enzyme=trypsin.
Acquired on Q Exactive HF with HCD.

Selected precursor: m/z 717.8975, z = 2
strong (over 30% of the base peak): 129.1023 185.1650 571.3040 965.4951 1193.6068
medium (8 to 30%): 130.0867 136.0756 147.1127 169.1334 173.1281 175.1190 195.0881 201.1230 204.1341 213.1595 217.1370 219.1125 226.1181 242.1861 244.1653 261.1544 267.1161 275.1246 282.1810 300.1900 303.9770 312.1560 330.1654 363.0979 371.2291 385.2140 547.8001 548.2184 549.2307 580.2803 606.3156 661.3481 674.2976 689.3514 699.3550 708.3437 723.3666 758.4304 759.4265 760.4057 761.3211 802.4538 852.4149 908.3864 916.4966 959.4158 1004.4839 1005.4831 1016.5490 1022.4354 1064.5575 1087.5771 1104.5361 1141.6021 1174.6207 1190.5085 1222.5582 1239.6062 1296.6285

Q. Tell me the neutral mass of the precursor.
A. By the relation M = (m/z − 1.00728) × 2, M is 1433.780 Da.

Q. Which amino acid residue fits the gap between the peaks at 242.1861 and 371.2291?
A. Taking the difference yields 129.0430, in agreement with glutamate (E), residue mass 129.0426.

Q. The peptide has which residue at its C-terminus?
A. Lysine [K].

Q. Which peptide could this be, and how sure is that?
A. {"LKEVLEYN(+0.98)AIGGK": "fairly confident"}

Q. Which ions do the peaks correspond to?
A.
m/z 147.1127: y1
m/z 204.1341: y2
m/z 261.1544: y3
m/z 723.3666: y7
m/z 852.4149: y8
m/z 965.4951: y9
m/z 1064.5575: y10
m/z 1193.6068: y11
m/z 661.3481: y12^2
m/z 242.1861: b2
m/z 371.2291: b3
m/z 1174.6207: b10
m/z 129.1023: y1-H2O
m/z 130.0867: y1-NH3
m/z 136.0756: imm(Y)

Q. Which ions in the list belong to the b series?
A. b2, b3 and b10.

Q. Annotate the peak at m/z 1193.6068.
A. m/z 1193.6068 is labelled y11, which refers to the last 11 residues (EVLEYNAIGGK), charge 1+.

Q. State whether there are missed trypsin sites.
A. n = 1; after K2.